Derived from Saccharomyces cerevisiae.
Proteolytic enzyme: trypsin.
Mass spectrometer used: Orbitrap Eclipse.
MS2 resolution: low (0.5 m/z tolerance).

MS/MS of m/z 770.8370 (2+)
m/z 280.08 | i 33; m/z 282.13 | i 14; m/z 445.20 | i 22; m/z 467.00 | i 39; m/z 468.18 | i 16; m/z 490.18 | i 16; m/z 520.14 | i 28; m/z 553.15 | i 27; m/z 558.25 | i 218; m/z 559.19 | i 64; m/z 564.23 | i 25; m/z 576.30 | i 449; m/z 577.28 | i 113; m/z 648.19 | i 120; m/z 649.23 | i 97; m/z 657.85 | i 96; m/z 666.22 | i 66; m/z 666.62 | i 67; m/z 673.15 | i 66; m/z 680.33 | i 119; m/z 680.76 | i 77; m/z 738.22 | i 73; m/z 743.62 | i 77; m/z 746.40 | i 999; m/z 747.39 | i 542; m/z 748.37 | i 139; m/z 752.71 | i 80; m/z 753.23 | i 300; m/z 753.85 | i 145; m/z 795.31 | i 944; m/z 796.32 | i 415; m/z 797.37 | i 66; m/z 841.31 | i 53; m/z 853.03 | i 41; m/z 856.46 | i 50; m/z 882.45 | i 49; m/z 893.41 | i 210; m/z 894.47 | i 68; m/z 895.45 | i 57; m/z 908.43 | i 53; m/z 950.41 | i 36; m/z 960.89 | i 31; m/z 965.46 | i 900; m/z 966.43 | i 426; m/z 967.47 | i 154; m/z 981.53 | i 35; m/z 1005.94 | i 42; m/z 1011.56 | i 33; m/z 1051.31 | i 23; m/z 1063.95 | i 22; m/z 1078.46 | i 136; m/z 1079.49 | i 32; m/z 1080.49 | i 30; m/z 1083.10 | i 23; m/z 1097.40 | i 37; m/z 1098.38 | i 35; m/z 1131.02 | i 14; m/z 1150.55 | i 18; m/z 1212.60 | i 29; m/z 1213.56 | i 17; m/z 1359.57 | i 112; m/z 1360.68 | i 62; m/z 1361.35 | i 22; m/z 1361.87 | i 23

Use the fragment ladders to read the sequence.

Charge 2+ and m/z 770.8370 put the neutral mass of the precursor at 1539.659 Da.

Here is the y series, read from the C-terminus and starting from water plus a proton (19.018):
y 648.19: +629.17 = an unassigned stretch
y 795.31: +147.12 = F
y 908.43: +113.12 = L/I
y 965.46: +57.03 = G
y 1078.46: +113.00 = L/I
Gap between the last y ion and the whole peptide (MH+): 462.21 = an unassigned stretch

Reading the b ions from the N-terminus, with a proton (1.007) as the start:
b 576.30: +575.29 = an unassigned stretch
b 746.40: +170.10 = a gap (could be A + V, or G + L/I, in either order)
b 893.41: +147.01 = F
b 950.41: +57.00 = G
b 1097.40: +146.99 = a mass that would fit F, or M(+15.99)
b 1212.60: +115.20 = D
b 1359.57: +146.97 = F
What remains between the final b ion and the whole peptide (MH+, less water)? 163.09 = Y

Partial sequence: [462.21 Da]LGLFG[146.99 Da]DFY. Mass does not tell L from I, so L stands for either.

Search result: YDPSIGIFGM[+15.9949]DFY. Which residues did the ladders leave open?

- YDPS: calculated 462.175, observed 462.21
- M[+15.9949]: calculated 147.035, observed 146.99
Calculated mass 1539.659 Da; observed 1539.659 Da.

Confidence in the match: near certain, 99%
Peak annotations: y5 = 648.19; y6 = 795.31; y7 = 908.43; y8 = 965.46; y9 = 1078.46; b5 = 576.30; b7 = 746.40; b8 = 893.41; b9 = 950.41; b10 = 1097.40; b11 = 1212.60; b12 = 1359.57; b4-18 = 445.20; b5-18 = 558.25; b5 M+1 = 577.28; b7 M+1 = 747.39; y6 M+1 = 796.32; b8 M+1 = 894.47; y8 M+1 = 966.43; b11 M+1 = 1213.56; b12 M+1 = 1360.68